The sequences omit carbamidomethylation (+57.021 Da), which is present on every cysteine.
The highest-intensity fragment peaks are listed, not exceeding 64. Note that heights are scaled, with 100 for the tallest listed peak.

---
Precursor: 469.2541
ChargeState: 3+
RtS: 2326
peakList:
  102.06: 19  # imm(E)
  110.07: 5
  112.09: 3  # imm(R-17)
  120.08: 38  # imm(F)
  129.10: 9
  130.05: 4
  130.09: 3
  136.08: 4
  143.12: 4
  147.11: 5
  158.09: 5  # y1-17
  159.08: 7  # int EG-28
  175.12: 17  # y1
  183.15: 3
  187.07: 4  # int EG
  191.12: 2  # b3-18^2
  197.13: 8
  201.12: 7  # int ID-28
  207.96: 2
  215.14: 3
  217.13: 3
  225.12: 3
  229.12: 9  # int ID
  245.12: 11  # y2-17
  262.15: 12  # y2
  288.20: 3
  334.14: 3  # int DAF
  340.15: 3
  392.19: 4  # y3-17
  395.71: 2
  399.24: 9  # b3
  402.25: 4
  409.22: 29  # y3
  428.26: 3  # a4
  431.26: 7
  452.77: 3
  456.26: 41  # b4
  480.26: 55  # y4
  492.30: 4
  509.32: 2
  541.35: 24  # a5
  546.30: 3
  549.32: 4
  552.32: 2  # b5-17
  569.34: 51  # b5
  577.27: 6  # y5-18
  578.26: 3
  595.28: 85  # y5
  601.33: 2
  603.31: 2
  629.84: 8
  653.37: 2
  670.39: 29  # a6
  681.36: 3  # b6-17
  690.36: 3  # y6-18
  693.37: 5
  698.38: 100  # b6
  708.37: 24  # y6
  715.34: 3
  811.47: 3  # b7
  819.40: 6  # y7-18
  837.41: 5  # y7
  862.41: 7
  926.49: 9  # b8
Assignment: RIEGLEIDAFSR
Reliability: 0.99
Chemical formula: C61H100N18O20
Theoretical neutral mass: 1404.7361 Da
Share of listed intensity explained: 83%
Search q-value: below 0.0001
Neutral mass: 1404.740 Da

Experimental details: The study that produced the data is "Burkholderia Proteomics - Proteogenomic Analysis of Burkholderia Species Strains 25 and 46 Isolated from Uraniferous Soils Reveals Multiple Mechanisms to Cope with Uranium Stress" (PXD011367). The sample is from Burkholderia sp. H5.7(2011). Experimental condition: strain: SRS-46; genome: SAMN08567954; material: cells; treatment: untreated (no uranium); dose: 0 µM uranium; time: 1 day; medium: 4 M medium with 0.04% yeast extract. The protease here was trypsin. The experiment used Q Exactive as its mass spectrometer.